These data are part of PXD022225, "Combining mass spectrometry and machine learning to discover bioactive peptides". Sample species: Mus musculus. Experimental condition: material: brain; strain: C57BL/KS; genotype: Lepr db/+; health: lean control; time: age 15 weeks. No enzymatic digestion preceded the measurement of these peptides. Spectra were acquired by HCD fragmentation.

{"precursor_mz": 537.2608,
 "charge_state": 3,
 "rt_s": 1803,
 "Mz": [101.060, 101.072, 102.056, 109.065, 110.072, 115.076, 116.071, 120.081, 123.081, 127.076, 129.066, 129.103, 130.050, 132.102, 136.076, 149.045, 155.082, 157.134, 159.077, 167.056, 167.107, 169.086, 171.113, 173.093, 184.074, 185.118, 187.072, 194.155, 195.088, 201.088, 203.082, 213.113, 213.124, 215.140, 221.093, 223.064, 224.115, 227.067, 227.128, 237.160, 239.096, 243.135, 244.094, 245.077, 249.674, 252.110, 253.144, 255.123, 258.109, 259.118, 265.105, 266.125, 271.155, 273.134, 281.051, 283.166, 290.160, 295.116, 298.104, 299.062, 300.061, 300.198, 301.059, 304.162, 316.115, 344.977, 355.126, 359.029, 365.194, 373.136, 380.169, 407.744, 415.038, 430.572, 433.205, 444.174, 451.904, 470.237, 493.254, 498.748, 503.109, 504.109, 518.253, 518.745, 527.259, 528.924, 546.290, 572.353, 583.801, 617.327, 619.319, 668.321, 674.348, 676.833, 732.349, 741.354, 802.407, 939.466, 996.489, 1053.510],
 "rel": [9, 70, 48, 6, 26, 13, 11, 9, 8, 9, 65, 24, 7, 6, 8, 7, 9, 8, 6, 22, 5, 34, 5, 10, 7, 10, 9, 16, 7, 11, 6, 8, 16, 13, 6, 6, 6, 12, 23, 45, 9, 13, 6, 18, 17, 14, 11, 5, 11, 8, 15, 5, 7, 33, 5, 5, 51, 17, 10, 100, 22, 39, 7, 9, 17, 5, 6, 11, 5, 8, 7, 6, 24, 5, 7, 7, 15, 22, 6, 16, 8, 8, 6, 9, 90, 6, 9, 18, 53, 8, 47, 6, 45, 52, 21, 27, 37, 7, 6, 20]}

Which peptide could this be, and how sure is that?
GAEDALGGHQGALERE [0.99]

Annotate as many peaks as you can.
* 527.26 = y10(2+)
* 101.07 = a2
* 129.07 = b2
* 583.80 = y11(2+)
* 676.83 = y13(2+)
* 102.06 = E immonium
* 619.32 = y12(2+)
* 674.35 = y6
* 802.41 = y7
* 741.35 = y14(2+)
* 110.07 = H immonium
* 470.24 = y8(2+)
* 732.35 = y14-H2O(2+)
* 1053.51 = y10
* 245.08 = internal-ED
* 316.12 = internal-AED
* 498.75 = y9(2+)
* 252.11 = internal-GGH
* 215.14 = internal-LE-CO
* 243.14 = internal-LE
* 227.07 = internal-ED-H2O
* 258.11 = b3
* 201.09 = internal-AE
* 173.09 = internal-AE-CO
* 298.10 = internal-AED-H2O
* 518.75 = y10-NH3(2+)
* 304.16 = y2
* 546.29 = y4
* 187.07 = internal-DA
* 373.14 = b4
* 617.33 = y5
* 433.21 = y3
* 939.47 = y8
* 444.17 = b5
* 195.09 = internal-GH
* 380.17 = internal-GGHQ
* 130.05 = y1-H2O
* 355.13 = b4-H2O
* 996.49 = y9
* 668.32 = y13-NH3(2+)
* 518.25 = y10-H2O(2+)
* 159.08 = internal-DA-CO
* 171.11 = internal-LG
* 266.13 = internal-HQ
* 365.19 = internal-LGGH